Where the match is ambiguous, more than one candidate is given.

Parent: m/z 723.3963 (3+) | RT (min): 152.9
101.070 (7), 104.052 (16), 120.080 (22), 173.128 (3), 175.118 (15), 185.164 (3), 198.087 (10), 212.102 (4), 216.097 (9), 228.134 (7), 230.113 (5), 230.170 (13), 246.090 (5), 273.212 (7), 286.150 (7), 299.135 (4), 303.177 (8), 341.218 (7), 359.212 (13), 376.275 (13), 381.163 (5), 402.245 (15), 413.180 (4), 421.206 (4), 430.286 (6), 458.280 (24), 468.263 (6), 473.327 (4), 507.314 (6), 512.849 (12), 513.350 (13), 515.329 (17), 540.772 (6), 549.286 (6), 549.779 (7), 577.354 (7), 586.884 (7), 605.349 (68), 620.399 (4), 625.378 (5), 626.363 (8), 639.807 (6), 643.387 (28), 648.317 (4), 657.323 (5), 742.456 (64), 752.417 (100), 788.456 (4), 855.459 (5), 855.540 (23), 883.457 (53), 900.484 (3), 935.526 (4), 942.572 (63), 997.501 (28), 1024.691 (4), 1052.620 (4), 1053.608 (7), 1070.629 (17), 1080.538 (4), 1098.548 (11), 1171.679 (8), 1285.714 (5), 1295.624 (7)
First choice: [TMT6plex]-EVFFMNTQSIVQLVQR
Estimated confidence: firm, 99%
PTMs: a TMT 6/10/11-plex tag on the N-terminus | Chemical formula: C95[13C]4H159N24[15N]O27S | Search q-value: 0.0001 | Neutral mass: 2167.167 Da
Fragment annotation:
* 175.118 = y1
* 303.177 = y2
* 402.245 = y3
* 515.329 = y4
* 643.387 = y5
* 742.456 = y6
* 855.540 = y7
* 942.572 = y8
* 1070.629 = y9
* 1171.679 = y10
* 1285.714 = y11
* 359.212 = b1
* 458.280 = b2
* 605.349 = b3
* 752.417 = b4
* 883.457 = b5
* 997.501 = b6
* 1098.548 = b7
* 286.150 = y2-NH3
* 626.363 = y5-NH3
* 1052.620 = y9-H2O
* 1053.608 = y9-NH3
* 1080.538 = b7-H2O
* 1295.624 = b9-H2O
* 430.286 = a2
* 577.354 = a3
* 855.459 = a5
* 198.087 = NT-H2O internal
* 212.102 = TQ-H2O internal
* 216.097 = NT internal
* 228.134 = VQ internal
* 230.113 = TQ internal
* 246.090 = MN internal
* 341.218 = IVQ internal
* 101.070 = Imm-Q
* 104.052 = Imm-M
* 120.080 = Imm-F
* 230.170 = cleaved tag

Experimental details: The sample material stems from Felis catus. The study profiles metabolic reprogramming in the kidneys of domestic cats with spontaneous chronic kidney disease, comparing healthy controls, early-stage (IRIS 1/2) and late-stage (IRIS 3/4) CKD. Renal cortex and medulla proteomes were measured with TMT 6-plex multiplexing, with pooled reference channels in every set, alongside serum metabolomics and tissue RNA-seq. Sample details: material: kidney medulla. The proteins underwent trypsin digestion. Tandem mass spectra were obtained on Orbitrap Fusion Lumos.